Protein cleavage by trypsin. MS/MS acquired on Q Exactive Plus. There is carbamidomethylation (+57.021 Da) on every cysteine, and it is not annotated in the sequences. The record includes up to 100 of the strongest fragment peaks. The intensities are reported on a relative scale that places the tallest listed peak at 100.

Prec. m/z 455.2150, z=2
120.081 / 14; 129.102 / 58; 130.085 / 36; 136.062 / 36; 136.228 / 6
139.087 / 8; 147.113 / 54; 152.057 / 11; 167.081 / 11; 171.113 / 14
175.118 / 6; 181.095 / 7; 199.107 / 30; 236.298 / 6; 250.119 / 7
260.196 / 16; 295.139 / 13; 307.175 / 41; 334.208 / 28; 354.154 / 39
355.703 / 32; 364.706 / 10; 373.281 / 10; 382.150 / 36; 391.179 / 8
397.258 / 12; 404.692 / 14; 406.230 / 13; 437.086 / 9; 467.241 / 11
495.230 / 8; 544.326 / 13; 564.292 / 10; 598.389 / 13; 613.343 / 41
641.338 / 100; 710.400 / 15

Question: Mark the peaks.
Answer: 120.081 imm(F), 129.102 y1-18, 130.085 y1-17, 147.113 y1, 171.113 a2, 181.095 b2-18, 199.107 b2, 260.196 y2, 307.175 y5-98^2, 355.703 y6-98^2, 397.258 y3, 404.692 y6^2, 406.230 p-98^2, 544.326 y4, 613.343 y5-98, 710.400 y6-98

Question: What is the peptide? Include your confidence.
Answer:
1) TPS[Phospho]FHIK (confidence 0.99)